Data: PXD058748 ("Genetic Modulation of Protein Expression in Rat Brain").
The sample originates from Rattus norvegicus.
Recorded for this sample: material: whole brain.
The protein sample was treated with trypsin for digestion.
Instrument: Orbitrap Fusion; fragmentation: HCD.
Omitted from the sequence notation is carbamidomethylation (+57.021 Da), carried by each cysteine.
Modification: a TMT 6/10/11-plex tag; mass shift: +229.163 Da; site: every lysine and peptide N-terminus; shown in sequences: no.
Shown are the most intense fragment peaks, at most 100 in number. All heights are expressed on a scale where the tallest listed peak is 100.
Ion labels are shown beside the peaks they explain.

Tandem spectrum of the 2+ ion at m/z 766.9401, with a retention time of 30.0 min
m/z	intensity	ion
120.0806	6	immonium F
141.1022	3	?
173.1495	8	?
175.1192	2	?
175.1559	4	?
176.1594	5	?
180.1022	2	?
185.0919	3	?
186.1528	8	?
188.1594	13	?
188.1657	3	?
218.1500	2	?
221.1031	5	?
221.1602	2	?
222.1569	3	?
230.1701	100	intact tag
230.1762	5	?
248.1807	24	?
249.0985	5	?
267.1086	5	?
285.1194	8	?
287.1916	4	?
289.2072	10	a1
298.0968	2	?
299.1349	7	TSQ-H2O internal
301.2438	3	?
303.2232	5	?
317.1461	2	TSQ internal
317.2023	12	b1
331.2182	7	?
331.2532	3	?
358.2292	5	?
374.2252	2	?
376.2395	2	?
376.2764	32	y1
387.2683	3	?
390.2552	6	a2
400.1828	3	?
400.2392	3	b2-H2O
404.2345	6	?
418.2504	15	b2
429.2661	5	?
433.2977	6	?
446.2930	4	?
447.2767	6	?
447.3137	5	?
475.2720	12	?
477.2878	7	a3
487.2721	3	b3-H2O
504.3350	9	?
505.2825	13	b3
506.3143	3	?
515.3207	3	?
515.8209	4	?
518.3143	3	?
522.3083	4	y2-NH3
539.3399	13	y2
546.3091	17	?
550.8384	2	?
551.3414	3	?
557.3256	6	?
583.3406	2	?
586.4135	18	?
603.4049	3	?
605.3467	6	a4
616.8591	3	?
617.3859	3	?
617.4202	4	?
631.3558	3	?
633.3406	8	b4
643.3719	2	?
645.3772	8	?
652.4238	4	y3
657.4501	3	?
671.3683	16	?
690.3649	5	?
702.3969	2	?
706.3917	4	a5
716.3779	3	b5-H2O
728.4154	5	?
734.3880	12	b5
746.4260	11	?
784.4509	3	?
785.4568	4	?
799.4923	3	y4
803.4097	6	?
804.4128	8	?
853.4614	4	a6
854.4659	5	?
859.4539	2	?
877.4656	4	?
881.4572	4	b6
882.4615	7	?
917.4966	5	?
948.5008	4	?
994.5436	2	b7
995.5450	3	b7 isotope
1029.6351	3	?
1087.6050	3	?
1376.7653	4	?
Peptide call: STSQTFIYK
Match confidence: near certain
Modified residues: only the fixed ones | Mass error: +0.3 ppm | Intensity explained: 42% | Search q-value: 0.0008 | Source protein: Lysine-specific histone demethylase (Kdm1a, A0ABK0LI04) | Residues: 609-617 | Protein's organism: Rattus norvegicus | Neutral mass: 1531.866 Da | Order not fixed by the main ion series: none